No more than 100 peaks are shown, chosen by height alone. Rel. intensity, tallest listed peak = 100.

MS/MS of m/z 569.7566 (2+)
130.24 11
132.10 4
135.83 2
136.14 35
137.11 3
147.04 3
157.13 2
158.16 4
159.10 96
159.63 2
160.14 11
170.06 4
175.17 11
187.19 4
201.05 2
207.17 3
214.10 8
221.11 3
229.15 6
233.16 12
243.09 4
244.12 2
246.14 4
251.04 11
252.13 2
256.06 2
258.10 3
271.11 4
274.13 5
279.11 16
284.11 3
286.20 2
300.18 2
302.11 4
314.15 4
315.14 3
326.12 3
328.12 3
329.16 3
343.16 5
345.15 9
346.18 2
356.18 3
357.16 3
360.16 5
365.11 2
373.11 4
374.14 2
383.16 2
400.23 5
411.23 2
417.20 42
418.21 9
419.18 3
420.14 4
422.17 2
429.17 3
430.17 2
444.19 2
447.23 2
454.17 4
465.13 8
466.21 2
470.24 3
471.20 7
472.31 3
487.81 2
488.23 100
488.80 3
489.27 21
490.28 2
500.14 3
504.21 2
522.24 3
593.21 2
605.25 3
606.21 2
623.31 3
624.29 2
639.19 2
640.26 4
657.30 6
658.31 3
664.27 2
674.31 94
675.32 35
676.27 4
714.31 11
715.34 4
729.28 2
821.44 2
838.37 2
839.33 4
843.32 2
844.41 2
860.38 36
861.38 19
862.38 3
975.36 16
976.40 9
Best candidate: YDWWAGNAR (almost certain, 99%)
Precursor mass error: -0.5 ppm
Intensity explained: 65%
Bonds covered: 8 of 8
Source protein: Photosystem antenna protein-like (Tery_1667, Q114Y6)
Location: 11-19
Species: Trichodesmium erythraeum
Neutral mass: 1137.499 Da
Peak labels: 157.13 -> y1-H2O, 159.10 -> imm. W, 175.17 -> y1, 229.15 -> y2-NH3, 246.14 -> y2, 251.04 -> a2, 279.11 -> b2, 343.16 -> y3-NH3, 360.16 -> y3, 417.20 -> y4, 418.21 -> y4 isotope, 447.23 -> b3-H2O, 465.13 -> b3, 466.21 -> b3 isotope, 470.24 -> y5-H2O, 471.20 -> y5-NH3, 472.31 -> y5-NH3 isotope, 488.23 -> y5, 657.30 -> y6-NH3, 658.31 -> y6-NH3 isotope, 674.31 -> y6, 675.32 -> y6 isotope, 843.32 -> y7-NH3, 860.38 -> y7, 861.38 -> y7 isotope, 975.36 -> y8, 976.40 -> y8 isotope

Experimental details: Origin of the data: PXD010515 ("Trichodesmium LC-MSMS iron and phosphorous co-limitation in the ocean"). Sample from Trichodesmium erythraeum IMS101. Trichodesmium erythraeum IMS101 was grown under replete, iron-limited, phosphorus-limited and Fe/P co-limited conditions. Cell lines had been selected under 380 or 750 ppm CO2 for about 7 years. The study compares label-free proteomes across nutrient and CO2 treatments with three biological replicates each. Recorded for this sample: strain: IMS101. Protease used: trypsin. The mass spectrometer used for acquisition was Orbitrap Fusion. Expect fragment mass errors of up to 0.5 m/z.